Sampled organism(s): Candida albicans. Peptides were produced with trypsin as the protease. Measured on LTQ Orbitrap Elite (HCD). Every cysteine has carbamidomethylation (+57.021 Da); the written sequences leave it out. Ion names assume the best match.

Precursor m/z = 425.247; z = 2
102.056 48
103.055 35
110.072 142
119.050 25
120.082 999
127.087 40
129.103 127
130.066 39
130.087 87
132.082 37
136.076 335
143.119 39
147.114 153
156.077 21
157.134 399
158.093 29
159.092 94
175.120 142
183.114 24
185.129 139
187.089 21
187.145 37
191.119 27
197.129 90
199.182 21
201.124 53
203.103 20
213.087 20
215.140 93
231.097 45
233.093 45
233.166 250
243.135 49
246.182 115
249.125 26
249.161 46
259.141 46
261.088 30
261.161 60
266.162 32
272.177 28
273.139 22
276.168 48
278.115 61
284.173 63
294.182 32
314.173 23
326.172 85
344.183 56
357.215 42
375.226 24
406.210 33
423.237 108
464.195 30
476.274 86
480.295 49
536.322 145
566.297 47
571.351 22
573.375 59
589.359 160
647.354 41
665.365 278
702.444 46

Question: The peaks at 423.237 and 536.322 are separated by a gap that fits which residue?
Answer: Peak-to-peak difference 113.085; matches leucine or isoleucine (L/I), residue mass 113.084.

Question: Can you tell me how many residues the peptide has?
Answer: 7 residues in total.

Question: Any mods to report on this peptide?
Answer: No modifications to list.

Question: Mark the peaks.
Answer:
Imm-E	102.056
Imm-F	120.082
a2	157.134
y1-NH3	158.093
y1	175.120
b2	185.129
internal LE-CO	215.140
internal LE	243.135
internal FT	249.125
y2-NH3	259.141
y2	276.168
b3	314.173
y3-NH3	406.210
y3	423.237
y4	536.322
y5-H2O	647.354
y5	665.365

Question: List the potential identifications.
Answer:
* ALEIFTR	99%
Likely co-fragmented peptide: FLLTEVK (2+), giving y1 147.114, y2 246.182, b2 261.161, y3 375.226, y4 476.274, y5 589.359, y6 702.444